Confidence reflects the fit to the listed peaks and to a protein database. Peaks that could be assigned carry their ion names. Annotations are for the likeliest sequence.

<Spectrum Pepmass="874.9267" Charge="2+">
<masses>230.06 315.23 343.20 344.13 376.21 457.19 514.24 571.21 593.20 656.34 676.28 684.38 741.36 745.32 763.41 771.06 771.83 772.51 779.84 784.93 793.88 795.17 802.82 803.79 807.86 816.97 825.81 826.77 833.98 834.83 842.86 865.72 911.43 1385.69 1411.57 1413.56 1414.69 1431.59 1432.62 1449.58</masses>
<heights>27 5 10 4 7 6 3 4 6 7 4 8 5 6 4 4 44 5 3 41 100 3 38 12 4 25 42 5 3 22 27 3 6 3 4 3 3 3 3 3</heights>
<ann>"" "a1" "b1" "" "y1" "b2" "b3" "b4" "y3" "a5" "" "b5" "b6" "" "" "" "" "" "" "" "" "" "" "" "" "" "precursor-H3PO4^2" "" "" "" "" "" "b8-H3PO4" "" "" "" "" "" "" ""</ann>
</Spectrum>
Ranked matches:
  [+229.1629]-LNGGLGTS[+79.9663]M[+15.9949]GC[+57.0215]K[+229.1629] [85%]
  [+229.1629]-LNGGLGT[+79.9663]SM[+15.9949]GC[+57.0215]K[+229.1629] [15%]
Formula: C63[13C]8H124N17[15N]2O25PS2
Theoretical neutral mass: 1747.8404 Da
Error: -0.9 ppm
Protein's organism: Homo sapiens

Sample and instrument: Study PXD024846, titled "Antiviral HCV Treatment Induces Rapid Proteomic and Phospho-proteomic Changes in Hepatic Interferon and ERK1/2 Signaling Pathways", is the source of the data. Sample: Homo sapiens. Sample details: material: liver biopsy; clinical group: chronic hepatitis C virus infection; treatment: before and after direct-acting antiviral therapy mixed in TMT plex. The mass spectrometer was Orbitrap Fusion. MS2 resolution: low (0.5 m/z tolerance).